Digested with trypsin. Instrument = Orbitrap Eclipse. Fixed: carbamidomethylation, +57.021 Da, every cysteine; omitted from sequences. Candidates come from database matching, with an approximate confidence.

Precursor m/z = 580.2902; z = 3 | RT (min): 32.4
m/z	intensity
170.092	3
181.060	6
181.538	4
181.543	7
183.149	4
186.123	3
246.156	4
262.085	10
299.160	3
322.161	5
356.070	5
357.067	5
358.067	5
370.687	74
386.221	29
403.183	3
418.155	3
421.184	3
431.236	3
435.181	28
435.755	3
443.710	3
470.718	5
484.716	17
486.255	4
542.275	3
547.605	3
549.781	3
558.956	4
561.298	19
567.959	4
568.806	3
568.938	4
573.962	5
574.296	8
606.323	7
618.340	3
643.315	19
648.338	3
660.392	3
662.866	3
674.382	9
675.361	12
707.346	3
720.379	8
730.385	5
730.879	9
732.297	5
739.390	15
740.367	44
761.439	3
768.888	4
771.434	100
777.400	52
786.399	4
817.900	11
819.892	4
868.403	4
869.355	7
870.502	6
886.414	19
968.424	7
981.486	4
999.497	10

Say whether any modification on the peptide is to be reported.
Yes, oxidation on M2.

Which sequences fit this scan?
{"NM[Oxidation]QNVEHVPLSLDRA": "99%"}

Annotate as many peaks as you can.
246.156 y2
262.085 b2
386.221 y7 2+
435.181 b7 2+
435.755 y8 2+
484.716 b8 2+
542.275 y14 3+
558.956 parent-CH4SO 3+
561.298 y5
568.806 y10 2+
618.340 y11 2+
674.382 y6
675.361 y12 2+
730.385 y13-H2O 2+
730.879 y13-NH3 2+
732.297 b6
739.390 y13 2+
771.434 y7
869.355 b7
870.502 y8
968.424 b8